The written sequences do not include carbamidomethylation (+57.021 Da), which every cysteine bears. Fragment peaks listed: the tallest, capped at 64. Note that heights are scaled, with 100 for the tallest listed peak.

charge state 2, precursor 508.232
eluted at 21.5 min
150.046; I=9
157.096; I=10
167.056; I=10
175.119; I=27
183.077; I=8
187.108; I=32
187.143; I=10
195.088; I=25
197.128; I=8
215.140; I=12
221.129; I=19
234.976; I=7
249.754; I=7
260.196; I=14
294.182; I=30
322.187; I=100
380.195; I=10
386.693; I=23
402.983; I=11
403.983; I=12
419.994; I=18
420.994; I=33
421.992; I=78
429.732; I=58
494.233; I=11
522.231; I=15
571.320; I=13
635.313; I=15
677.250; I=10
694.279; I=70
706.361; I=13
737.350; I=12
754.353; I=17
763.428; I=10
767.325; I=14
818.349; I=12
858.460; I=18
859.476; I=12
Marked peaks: 175.12 -> y1 | 322.19 -> y2 | 494.23 -> y4 | 522.23 -> b4 | 694.28 -> b6 | 677.25 -> b6-NH3
Likeliest peptide: RYSDGDFR
Assignment confidence: fairly high, 90%
Other contenders: none
PTMs: none
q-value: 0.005
From protein: Fumarate reductase iron-sulfur subunit (frdB2, O66892)
Position in protein: 7-14
Protein's organism: Aquifex aeolicus
Observed mass: 1014.449 Da
Stretches of unproven order: R1-D4, G5-D6

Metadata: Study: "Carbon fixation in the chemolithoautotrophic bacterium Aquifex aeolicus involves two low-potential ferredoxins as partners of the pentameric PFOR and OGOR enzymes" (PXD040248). This sample is of Aquifex aeolicus origin. Digestion of the proteins employed trypsin. Instrument = Q Exactive; fragmentation = HCD.